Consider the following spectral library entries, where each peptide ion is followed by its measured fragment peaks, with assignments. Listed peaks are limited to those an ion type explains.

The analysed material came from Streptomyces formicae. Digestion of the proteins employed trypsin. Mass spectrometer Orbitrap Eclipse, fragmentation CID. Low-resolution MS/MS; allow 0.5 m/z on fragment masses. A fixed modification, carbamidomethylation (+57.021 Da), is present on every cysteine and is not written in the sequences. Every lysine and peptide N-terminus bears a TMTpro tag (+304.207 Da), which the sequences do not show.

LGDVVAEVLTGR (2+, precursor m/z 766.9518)
390.3 = 23 = a1+
418.3 = 50 = b1+
545.3 = 53 = y5+
590.4 = 100 = b3+
591.4 = 49 = b3+ iso1
689.4 = 43 = b4+
728.4 = 28 = y7-NH3+
745.5 = 89 = y7+
746.3 = 31 = y7+ iso1
788.4 = 23 = b5+
925.5 = 22 = y9-H2O+
943.6 = 57 = y9+
988.6 = 54 = b7+
1058.7 = 25 = y10+
1115.7 = 43 = y11+
Certainty: 0.99

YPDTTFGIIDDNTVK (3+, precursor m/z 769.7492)
451.3 = 80 = y1+
468.2 = 13 = b1+
544.3 = 14 = b7++
550.4 = 46 = y2+
551.4 = 13 = y2+ iso1
600.2 = 22 = b8++
633.4 = 4 = y3-H2O+
651.4 = 10 = y3+
657.3 = 20 = b9++
713.3 = 4 = y10++
748.4 = 8 = y4-NH3+
870.3 = 7 = b13-H2O++
879.9 = 75 = b13++
880.4 = 29 = y5+
911.4 = 4 = y14-H2O++
920.4 = 100 = y14++
929.4 = 11 = b14++
977.5 = 9 = y6-H2O+
978.7 = 5 = y6-H2O+ iso1
995.5 = 11 = y6+
996.5 = 9 = y6+ iso1
1029.5 = 9 = b6+
1086.5 = 8 = b7+
1199.5 = 12 = b8+
Certainty: 0.99

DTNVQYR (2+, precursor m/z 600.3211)
175.1 = 4 = y1+
321.1 = 13 = y2-NH3+
338.2 = 5 = y2+
420.2 = 67 = b1+
449.2 = 4 = y3-NH3+
466.1 = 4 = y3+
521.3 = 6 = b2+
591.3 = 35 = parent-H2O++
635.3 = 22 = b3+
734.4 = 23 = b4+
780.4 = 100 = y6+
781.4 = 6 = y6+ iso1
862.5 = 45 = b5+
863.4 = 4 = b5+ iso1
1025.5 = 34 = b6+
1026.4 = 4 = b6+ iso1
Certainty: 0.99

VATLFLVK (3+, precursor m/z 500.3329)
275.7 = 4 = y2++
323.2 = 12 = y3-H2O++
332.2 = 9 = y3++
405.7 = 7 = y4++
418.8 = 40 = b5++
451.4 = 100 = y1+
452.3 = 13 = y1+ iso1
475.8 = 36 = b6++
524.8 = 88 = b7++
550.4 = 58 = y2+
551.4 = 9 = y2+ iso1
663.4 = 5 = y3+
689.5 = 7 = b4+
690.5 = 2 = b4+ iso1
836.5 = 20 = b5+
837.6 = 5 = b5+ iso1
949.6 = 5 = b6+
950.6 = 2 = b6+ iso1
Certainty: 0.99

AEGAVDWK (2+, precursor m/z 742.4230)
376.3 = 10 = b1+
451.3 = 21 = y1+
452.3 = 4 = y1+ iso1
505.3 = 14 = b2+
562.3 = 4 = b3+
605.3 = 4 = a4+
633.4 = 17 = b4+
637.5 = 100 = y2+
638.4 = 10 = y2+ iso1
714.4 = 7 = b5-H2O+
732.5 = 19 = b5+
733.5 = 33 = parent-H2O++
752.5 = 16 = y3+
847.5 = 100 = b6+
848.5 = 10 = b6+ iso1
851.5 = 14 = y4+
979.6 = 23 = y6+
1005.6 = 4 = a7+
1033.6 = 27 = b7+
1108.6 = 15 = y7+
Certainty: 0.99

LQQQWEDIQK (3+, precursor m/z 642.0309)
290.2 = 7 = y2++
451.4 = 66 = y1+
452.3 = 8 = y1+ iso1
494.8 = 28 = b5++
546.4 = 9 = b2+
559.3 = 22 = b6++
579.4 = 100 = y2+
580.4 = 23 = y2+ iso1
616.8 = 53 = b7++ or y7-H2O++
673.3 = 67 = b8++
737.4 = 9 = b9++
802.4 = 22 = b4+
803.4 = 6 = b4+ iso1
807.5 = 8 = y4+
1117.5 = 7 = b6+
1232.6 = 24 = b7+
1233.6 = 13 = b7+ iso1
Certainty: 0.99